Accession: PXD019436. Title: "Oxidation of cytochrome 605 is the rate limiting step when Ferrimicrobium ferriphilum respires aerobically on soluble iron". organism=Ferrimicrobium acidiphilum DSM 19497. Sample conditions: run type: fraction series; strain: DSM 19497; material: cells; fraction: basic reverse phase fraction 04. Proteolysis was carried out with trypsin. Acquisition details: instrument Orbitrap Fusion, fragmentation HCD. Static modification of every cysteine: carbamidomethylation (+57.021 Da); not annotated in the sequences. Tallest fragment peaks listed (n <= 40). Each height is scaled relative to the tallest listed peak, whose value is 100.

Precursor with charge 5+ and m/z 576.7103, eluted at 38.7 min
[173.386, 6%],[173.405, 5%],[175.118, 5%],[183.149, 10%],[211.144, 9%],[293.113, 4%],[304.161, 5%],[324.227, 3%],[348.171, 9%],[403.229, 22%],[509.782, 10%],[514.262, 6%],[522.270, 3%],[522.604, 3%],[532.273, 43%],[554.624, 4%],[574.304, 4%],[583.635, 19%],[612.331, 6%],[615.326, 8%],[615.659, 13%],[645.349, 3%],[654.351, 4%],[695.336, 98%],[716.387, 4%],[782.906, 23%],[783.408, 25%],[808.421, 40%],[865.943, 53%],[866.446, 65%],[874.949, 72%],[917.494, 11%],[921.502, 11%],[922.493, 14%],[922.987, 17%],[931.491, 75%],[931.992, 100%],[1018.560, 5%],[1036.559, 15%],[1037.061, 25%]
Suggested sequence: AVHSLHAYFIRPGDPSIPLLYEVER
Confidence in the match: near certain, 99%
Theoretical neutral mass: 2878.5130 Da
Mass error: +0.7 ppm
Explained intensity: 93%
Bond coverage: 13 of 24
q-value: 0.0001
Protein's organism: Ferrimicrobium acidiphilum
Precursor neutral mass: 2878.515 Da
Residues whose order the peaks leave open: A1-H6, Y8-D14
Ion assignments: {"y1": 175.118, "int(IP-28)": 183.149, "int(IP)": 211.144, "int(YE)": 293.113, "y2": 304.161, "int(IPL)": 324.227, "y5^2": 348.171, "y3": 403.229, "y8^2": 509.782, "y4-18": 514.262, "b14^3": 522.270, "b14^3+i": 522.604, "y4": 532.273, "b15^3": 554.624, "b16^3": 583.635, "b6": 645.349, "y5": 695.336, "b7": 716.387, "b14^2": 782.906, "b14^2+i": 783.408, "y6": 808.421, "b16-18^2": 865.943, "b16-18^2+i": 866.446, "b16^2": 874.949, "y7": 921.502, "b17-18^2": 922.493, "b17-18^2+i": 922.987, "b17^2": 931.491, "b17^2+i": 931.992, "y8": 1018.560, "b19^2": 1036.559, "b19^2+i": 1037.061}